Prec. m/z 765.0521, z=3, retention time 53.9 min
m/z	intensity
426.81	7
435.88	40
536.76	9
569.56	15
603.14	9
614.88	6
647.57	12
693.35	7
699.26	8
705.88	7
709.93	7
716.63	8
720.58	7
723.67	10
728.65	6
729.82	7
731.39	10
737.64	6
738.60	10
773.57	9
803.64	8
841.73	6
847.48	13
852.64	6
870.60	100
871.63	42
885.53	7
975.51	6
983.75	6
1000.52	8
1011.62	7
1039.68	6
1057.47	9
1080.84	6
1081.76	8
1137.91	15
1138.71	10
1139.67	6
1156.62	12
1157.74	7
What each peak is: y6 (716.63), y7 +G (773.57), y8 +P (870.60), y8^2 (435.88), y9 +I (983.75), y10 +P (1080.84), y11 +G (1137.91), y11^2 (569.56), y13^2 +GV (647.57), b7 (885.53), b8 +D (1000.52), b9 +G (1057.47), b10 +V (1156.62), y8-H2O (852.64), y8 iso1 (871.63), y11 iso1 (1138.71), b10 iso1 (1157.74)
Peptide matches:
  TPQEDQWDGVGPIPGLSK(cam)SPK: fair, 65%
  TPQEDQWDGVGPIPGLSKSPK(cam): speculative, 5%
  something unlisted: speculative, 30%
The site of the modification is ambiguous.

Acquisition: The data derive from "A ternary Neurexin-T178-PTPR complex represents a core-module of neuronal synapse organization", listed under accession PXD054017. The study's record names Mus musculus and Rattus norvegicus. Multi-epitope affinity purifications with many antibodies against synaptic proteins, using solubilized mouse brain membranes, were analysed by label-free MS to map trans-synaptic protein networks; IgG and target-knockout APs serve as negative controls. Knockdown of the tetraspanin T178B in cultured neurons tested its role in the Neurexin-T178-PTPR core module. Sample details: material: brain membrane fraction; treatment: affinity purification with anti-RTN4R; method: Orbitrap Elite, CID top10. Digestion: trypsin. MS2 resolution: low (0.5 m/z tolerance).